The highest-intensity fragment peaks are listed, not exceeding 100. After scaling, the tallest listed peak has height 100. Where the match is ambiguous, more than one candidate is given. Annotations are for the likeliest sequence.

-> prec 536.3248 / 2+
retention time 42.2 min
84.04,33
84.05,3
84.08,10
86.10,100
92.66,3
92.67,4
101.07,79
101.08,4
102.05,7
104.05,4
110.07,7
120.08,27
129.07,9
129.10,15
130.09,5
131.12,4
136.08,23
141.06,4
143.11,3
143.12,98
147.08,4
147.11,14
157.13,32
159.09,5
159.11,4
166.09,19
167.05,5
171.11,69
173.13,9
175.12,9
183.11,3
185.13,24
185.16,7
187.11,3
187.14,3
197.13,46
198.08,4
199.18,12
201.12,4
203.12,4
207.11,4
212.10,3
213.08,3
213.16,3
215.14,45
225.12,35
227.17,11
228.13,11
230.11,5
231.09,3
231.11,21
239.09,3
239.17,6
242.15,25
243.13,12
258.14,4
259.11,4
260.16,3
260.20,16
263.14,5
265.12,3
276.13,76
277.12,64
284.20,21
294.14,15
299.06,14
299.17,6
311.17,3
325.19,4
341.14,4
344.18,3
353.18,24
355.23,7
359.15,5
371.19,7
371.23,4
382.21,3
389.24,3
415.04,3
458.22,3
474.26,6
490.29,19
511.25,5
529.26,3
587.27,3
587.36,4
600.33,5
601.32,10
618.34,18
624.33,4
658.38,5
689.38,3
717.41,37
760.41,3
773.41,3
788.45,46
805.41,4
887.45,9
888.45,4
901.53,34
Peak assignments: y1 = 147.11; y2 = 260.20; y3 = 389.24; y4 = 490.29; y5 = 618.34; y6 = 717.41; y7 = 788.45; y8 = 901.53; b2 = 171.11; b3 = 284.20; b4 = 355.23; y1-18 = 129.10; y1-17 = 130.09; y3-18 = 371.23; y5-18 = 600.33; y5-17 = 601.32; a2 = 143.12; internal AVQ = 299.17; internal QTE-18 = 341.14; internal TEL = 344.18; internal QTE = 359.15; imm. E-18 = 84.04; imm. K-17 = 84.08; imm. L/I = 86.10; imm. Q = 101.07; imm. E = 102.05
Possible sequences: {"AVLAVQTELK": "99%"}
Mods: none; Precursor error: +1.4 ppm; Bond coverage: 8 of 9; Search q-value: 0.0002; Protein: Prolactin-inducible protein (PIP, P12273); Neutral mass: 1070.635 Da; Cleavage: one end was not made by the enzyme

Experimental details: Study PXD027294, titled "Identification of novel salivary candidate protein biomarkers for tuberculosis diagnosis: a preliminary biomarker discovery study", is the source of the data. The sample comes from Homo sapiens. The sample: material: saliva. The protease used was trypsin. The instrument in this experiment was Q Exactive; ions were fragmented by HCD.